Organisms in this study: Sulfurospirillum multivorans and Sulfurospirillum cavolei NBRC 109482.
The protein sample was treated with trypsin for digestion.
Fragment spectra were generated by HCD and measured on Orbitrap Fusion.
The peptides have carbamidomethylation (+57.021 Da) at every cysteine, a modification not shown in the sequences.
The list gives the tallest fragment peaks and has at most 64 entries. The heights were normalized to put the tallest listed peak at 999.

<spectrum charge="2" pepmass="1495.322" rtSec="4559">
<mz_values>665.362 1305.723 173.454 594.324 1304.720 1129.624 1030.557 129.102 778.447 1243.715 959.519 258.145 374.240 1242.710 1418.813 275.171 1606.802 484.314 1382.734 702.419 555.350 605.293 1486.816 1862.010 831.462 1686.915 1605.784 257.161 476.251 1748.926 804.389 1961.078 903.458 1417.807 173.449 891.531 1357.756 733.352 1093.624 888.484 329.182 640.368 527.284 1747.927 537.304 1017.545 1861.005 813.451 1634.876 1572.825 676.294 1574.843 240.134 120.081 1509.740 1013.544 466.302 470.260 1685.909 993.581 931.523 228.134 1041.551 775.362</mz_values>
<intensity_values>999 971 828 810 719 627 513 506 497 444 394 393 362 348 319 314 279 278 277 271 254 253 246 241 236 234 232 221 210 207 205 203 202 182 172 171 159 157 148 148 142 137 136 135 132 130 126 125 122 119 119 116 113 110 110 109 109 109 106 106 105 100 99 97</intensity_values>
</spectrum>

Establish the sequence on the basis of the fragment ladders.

For precursor m/z 1495.322 and charge 2+: neutral mass 2988.629 Da.

Start at 19.018 (water plus a proton) and follow the y series from the C-terminus:
y2 275.171: +256.153 = possibly K + Q (order not shown)
y3 374.240: +99.069 = V
y4 537.304: +163.064 = Y
y5 594.324: +57.020 = G
y6 665.362: +71.038 = A
y7 778.447: +113.085 = L/I
y8 891.531: +113.084 = L/I
y10 1093.624: +202.093 = possibly A + M, or T + T (order not shown)
y12 1304.720: +211.096 = possibly N + P (order not shown)
y13 1417.807: +113.087 = L/I
y 1747.927: +330.120 = a stretch that the mass alone does not identify
y 1861.005: +113.078 = L/I
Taking the last y ion from MH+ leaves 1128.63 = a stretch that the mass alone does not identify

In the b series, reading runs from the N-terminus and begins at a proton (1.007):
b 484.314: +483.307 = a stretch that the mass alone does not identify
b 555.350: +71.036 = A
b 702.419: +147.069 = F
b 831.462: +129.043 = E
b 888.484: +57.022 = G
b 959.519: +71.035 = A
b 1030.557: +71.038 = A
b 1129.624: +99.067 = V
b 1242.710: +113.086 = L/I
b 1572.825: +330.115 = a stretch that the mass alone does not identify
b 1685.909: +113.084 = L/I

These steps get as far as [483.307 Da]AFEGAAVL[330.115 Da]L[211.096 Da][202.093 Da]LLAGYV[256.153 Da], leaving the gaps open. Leu and Ile weigh the same, so both are written L.

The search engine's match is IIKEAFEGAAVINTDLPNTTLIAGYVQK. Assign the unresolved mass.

IIKE accounts for the 483.307 gap (calc. 483.306).
NTD accounts for the 330.115 gap (calc. 330.118).
PN accounts for the 211.096 gap (calc. 211.096).
TT accounts for the 202.093 gap (calc. 202.095).
QK accounts for the 256.153 gap (calc. 256.154).
Whole peptide: calculated 2988.617 Da, measured 2988.629.

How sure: confident, 99%
Ion assignments:
275.171,y2
374.240,y3
537.304,y4
594.324,y5
665.362,y6
778.447,y7
891.531,y8
1093.624,y10
1304.720,y12
1417.807,y13
1747.927,y16
1861.005,y17
484.314,b4
555.350,b5
702.419,b6
831.462,b7
888.484,b8
959.519,b9
1030.557,b10
1129.624,b11
1242.710,b12
1572.825,b15
1685.909,b16
129.102,y1-H2O
257.161,y2-H2O
258.145,y2-NH3
466.302,b4-H2O
813.451,b7-H2O
1041.551,b20-NH3++
931.523,a9
1486.816,precursor-NH3++
228.134,IN internal
329.182,KEA internal
476.251,KEAF internal
527.284,PNTTL internal
640.368,PNTTLI internal
120.081,immonium F
1243.715,b12 isotope
1305.723,y12 isotope
1748.926,y16 isotope
1862.010,y17 isotope